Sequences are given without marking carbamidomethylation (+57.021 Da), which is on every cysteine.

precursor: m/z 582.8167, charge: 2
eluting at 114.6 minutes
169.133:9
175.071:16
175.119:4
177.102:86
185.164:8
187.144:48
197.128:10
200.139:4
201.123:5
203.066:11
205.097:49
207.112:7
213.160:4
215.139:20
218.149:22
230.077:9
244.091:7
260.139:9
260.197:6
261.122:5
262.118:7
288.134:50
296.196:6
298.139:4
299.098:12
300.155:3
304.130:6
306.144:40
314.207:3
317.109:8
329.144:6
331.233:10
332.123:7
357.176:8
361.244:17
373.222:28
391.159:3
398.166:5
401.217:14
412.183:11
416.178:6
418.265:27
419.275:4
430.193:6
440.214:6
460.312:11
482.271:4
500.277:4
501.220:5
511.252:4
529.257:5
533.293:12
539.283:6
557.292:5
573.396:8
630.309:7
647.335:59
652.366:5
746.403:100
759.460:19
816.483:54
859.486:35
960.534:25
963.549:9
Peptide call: GFTLVNDSLAK (0.99)
Modifications: none; Formula: C52H85N13O17; Calculated mass: 1163.6186 Da; Explained intensity: 68%; Bond coverage: 8 of 10; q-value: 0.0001; Protein match: Tyrosine porin OpdT (opdT, Q9I0X7); Protein's organism: Pseudomonas aeruginosa; Precursor neutral mass: 1163.619 Da; Order not shown by the fragments: G1-F2, A10-K11
Ions assigned: 218.15 [y2], 331.23 [y3], 418.27 [y4], 533.29 [y5], 647.34 [y6], 746.40 [y7], 859.49 [y8], 960.53 [y9], 205.10 [b2], 306.14 [b3], 200.14 [y2-H2O], 201.12 [y2-NH3], 314.21 [y3-NH3], 630.31 [y6-NH3], 288.13 [b3-H2O], 401.22 [b4-H2O], 177.10 [a2], 185.16 [internal-LV-CO], 187.14 [internal-TL-CO], 197.13 [internal-TL-H2O], 213.16 [internal-LV], 215.14 [internal-TL], 230.08 [internal-ND], 299.10 [internal-NDS-H2O], 317.11 [internal-NDS], 329.14 [internal-VND], 416.18 [internal-VNDS], 430.19 [internal-NDSL]
Likely co-fragmented peptide: DSFGGEIVTIK (2+), giving 203.07 [b2], 260.20 [y2], 361.24 [y3], 460.31 [y4], 573.40 [y5], 759.46 [y7], 816.48 [y8], 963.55 [y9]

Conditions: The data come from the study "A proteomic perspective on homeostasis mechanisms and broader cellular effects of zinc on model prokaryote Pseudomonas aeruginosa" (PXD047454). The sample derives from Pseudomonas aeruginosa PAO1. Recorded for this sample: material: cells; medium: M9 minimal medium; time: 16 h (mid-log phase). Digestion enzyme: trypsin. The mass spectrometer was Q Exactive.